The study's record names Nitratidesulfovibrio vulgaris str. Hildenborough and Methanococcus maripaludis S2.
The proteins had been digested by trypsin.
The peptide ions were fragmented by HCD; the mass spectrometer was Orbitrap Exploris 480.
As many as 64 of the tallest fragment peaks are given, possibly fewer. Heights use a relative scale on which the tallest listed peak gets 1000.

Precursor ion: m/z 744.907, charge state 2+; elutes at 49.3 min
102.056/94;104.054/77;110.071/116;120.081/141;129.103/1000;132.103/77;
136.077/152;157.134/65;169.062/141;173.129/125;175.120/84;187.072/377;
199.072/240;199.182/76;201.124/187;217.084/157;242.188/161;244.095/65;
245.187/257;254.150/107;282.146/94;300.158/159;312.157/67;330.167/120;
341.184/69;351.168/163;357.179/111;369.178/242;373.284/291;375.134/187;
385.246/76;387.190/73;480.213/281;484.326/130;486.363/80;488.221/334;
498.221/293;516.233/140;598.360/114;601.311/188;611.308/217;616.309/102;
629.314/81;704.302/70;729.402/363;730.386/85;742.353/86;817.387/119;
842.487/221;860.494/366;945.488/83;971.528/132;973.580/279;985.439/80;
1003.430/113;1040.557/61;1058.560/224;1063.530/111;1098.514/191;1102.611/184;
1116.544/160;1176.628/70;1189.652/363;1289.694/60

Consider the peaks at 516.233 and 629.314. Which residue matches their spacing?
The residue matching the gap of 113.081 is leucine or isoleucine (L/I), residue mass 113.084.

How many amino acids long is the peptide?
13 residues.

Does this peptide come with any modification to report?
Nope.

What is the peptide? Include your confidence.
EGLSEIMDQLKII
How sure: high
Competing matches: none

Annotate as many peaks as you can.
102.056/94 a1;104.054/77 immonium M;110.071/116 ?;120.081/141 ?;129.103/1000 ?;132.103/77 y1;
136.077/152 ?;157.134/65 ?;169.062/141 b2-H2O;173.129/125 int. LS-CO;175.120/84 ?;187.072/377 b2;
199.072/240 int. SE-H2O;199.182/76 ?;201.124/187 int. LS;217.084/157 int. SE;242.188/161 int. LK;244.095/65 int. DQ;
245.187/257 y2;254.150/107 ?;282.146/94 b3-H2O;300.158/159 b3;312.157/67 int. LSE-H2O;330.167/120 int. LSE;
341.184/69 ?;351.168/163 ?;357.179/111 int. DQL;369.178/242 b4-H2O;373.284/291 y3;375.134/187 int. MDQ;
385.246/76 ?;387.190/73 b4;480.213/281 ?;484.326/130 ?;486.363/80 y4;488.221/334 int. IMDQ;
498.221/293 b5-H2O;516.233/140 b5;598.360/114 ?;601.311/188 ?;611.308/217 b6-H2O;616.309/102 ?;
629.314/81 b6;704.302/70 ?;729.402/363 ?;730.386/85 ?;742.353/86 b7-H2O;817.387/119 ?;
842.487/221 y7-H2O;860.494/366 y7;945.488/83 ?;971.528/132 ?;973.580/279 y8;985.439/80 b9-H2O;
1003.430/113 b9;1040.557/61 ?;1058.560/224 ?;1063.530/111 ?;1098.514/191 b10-H2O;1102.611/184 y9;
1116.544/160 b10;1176.628/70 ?;1189.652/363 y10;1289.694/60 ?

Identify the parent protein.
Putative GTPase (MMP1715, Q6LWJ4, Methanococcus maripaludis), residues 145 to 157.

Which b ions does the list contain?
b2, b3, b4, b5, b6, b9 and b10.

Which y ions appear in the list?
y1, y2, y3, y4, y7, y8, y9 and y10.

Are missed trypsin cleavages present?
Missed sites: 1, after K11.